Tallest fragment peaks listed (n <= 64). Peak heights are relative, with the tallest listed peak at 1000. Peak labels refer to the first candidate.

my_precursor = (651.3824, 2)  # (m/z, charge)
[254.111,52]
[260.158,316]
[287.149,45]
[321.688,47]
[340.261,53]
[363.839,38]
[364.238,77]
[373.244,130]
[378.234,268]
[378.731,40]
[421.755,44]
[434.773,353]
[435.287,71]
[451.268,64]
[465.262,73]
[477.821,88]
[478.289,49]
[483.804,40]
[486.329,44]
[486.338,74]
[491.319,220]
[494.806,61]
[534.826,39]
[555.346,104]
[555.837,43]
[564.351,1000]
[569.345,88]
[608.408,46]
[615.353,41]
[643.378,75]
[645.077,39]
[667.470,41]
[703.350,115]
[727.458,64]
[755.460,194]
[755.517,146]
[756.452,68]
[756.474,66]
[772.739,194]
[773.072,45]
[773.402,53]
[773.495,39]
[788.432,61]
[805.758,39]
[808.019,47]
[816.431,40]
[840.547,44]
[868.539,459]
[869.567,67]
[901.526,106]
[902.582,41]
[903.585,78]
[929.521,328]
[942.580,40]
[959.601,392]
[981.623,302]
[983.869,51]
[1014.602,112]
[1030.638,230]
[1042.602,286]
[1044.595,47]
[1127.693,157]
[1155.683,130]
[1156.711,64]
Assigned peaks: y10++ (564.35), y8 (959.60), b9 (929.52), y2 (260.16), b10 (1042.60), y9 (1030.64), y10 (1127.69), y6 (755.52), y3 (373.24), b11 (1155.68), b7 (703.35), a10 (1014.60), a9 (901.53), b11-H2O++ (569.35), b9++ (465.26), internal LLL (340.26), b3-H2O (254.11), y4 (486.33), y10-NH3++ (555.84), y7 (902.58), b8 (816.43), y8-NH3 (942.58)
Putative peptide: SSPAGFRLLLLQ
Match probability: 99%
Next best: none close
Mods: none; Chemical formula: C60H100N16O16; Calculated mass: 1300.7503 Da; Error: -0.1 ppm; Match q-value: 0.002; Taxon: Mus musculus; Neutral mass: 1300.750 Da

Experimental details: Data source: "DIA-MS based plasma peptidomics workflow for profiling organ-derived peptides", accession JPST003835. Source organism: Mus musculus. Experimental condition: material: kidney; extract: endogenous peptide extract. The workflow contained no protease digestion step. MS instrument: timsTOF HT.